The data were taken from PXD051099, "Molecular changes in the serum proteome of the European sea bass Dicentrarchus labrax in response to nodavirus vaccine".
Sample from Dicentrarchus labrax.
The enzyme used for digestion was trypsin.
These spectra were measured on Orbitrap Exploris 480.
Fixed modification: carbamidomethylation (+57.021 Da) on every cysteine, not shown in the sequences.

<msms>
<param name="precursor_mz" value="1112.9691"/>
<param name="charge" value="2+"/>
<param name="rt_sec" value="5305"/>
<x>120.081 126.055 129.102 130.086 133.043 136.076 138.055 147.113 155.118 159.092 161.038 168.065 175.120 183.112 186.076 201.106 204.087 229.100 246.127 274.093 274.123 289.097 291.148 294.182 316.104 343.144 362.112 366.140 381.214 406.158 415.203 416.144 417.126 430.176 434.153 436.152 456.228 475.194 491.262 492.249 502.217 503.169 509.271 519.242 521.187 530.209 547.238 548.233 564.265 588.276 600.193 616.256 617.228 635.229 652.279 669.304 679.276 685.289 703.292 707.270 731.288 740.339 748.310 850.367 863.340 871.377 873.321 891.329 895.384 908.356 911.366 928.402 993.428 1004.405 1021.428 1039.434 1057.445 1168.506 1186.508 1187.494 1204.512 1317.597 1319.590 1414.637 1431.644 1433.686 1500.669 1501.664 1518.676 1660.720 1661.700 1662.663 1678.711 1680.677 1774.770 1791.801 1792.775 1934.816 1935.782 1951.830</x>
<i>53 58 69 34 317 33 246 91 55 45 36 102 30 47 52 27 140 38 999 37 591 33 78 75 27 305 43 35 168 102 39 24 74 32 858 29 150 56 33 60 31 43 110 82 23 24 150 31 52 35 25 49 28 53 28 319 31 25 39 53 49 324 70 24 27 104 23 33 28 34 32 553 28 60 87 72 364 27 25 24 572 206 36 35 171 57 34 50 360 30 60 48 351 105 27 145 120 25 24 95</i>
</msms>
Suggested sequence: CICLCSNLFEGMACQSFK (confident)
Mods: only the fixed ones; Molecular formula: C92H145N25O29S5; Monoisotopic mass: 2223.9244 Da; Backbone bonds with an ion: 16 of 17; Protein match: Complement component C9 (A0A8C4F532); Species: Dicentrarchus labrax
Annotated peaks: Imm-F at 120.081; y1-H2O at 129.102; y1-NH3 at 130.086; a1 at 133.043; y1 at 147.113; a2 at 246.127; b2 at 274.123; int(CQ) at 289.097; y2 at 294.182; int(CSN) at 362.112; y3 at 381.214; a3 at 406.158; b3-H2O at 416.144; b3 at 434.153; int(LCSN) at 475.194; y4-H2O at 491.262; y4-NH3 at 492.249; y4 at 509.271; a4 at 519.242; int(CLCS) at 521.187; b4 at 547.238; y5-NH3 at 652.279; y5 at 669.304; a5 at 679.276; b5 at 707.270; y6 at 740.339; y7 at 871.377; y8 at 928.402; a8 at 993.428; b8-NH3 at 1004.405; b8 at 1021.428; y9-H2O at 1039.434; y9 at 1057.445; b9 at 1168.506; y10-H2O at 1186.508; y10-NH3 at 1187.494; y10 at 1204.512; y11 at 1317.597; y12 at 1431.644; y13-H2O at 1500.669; y13-H2O M+1 at 1501.664; y13 at 1518.676; y14 at 1678.711; y15-NH3 at 1774.770; y15 at 1791.801; y16 at 1951.830